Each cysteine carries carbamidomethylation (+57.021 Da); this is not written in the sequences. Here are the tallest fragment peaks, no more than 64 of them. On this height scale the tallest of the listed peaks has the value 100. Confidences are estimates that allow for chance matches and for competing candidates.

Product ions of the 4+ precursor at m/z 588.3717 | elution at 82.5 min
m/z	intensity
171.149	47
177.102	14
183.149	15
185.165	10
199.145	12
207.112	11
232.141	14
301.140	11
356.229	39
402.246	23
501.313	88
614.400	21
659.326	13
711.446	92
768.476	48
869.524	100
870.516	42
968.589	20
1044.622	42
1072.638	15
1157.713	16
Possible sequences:
  VVFLKQLASGLLLVTGPLVLNR, strong
Monoisotopic mass: 2349.4512 Da
Precursor error: +2.8 ppm
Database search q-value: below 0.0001
Source protein: Large ribosomal subunit protein eL6 (RPL6, Q02878)
Location: 162-183
Protein's organism: Homo sapiens
Observed mass: 2349.458 Da
Order not fixed by the main ion series: F3-L13, L20-R22
Assigned peaks:
171.15	a2
199.15	b2
356.23	y6(2+)
402.25	y3
501.31	y4
614.40	y5
711.45	y6
768.48	y7
869.52	y8
968.59	y9

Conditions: The sample comes from Homo sapiens. Conditions of this sample: strain: HEK293T; material: cells; treatment: paclitaxel (mitotic arrest); time: mitosis; medium: DMEM with 10% fetal bovine serum; extract: anti-FLAG immunoprecipitation, in-gel digest. The sample was digested using trypsin. Which instrument and fragmentation? Q Exactive HF and HCD.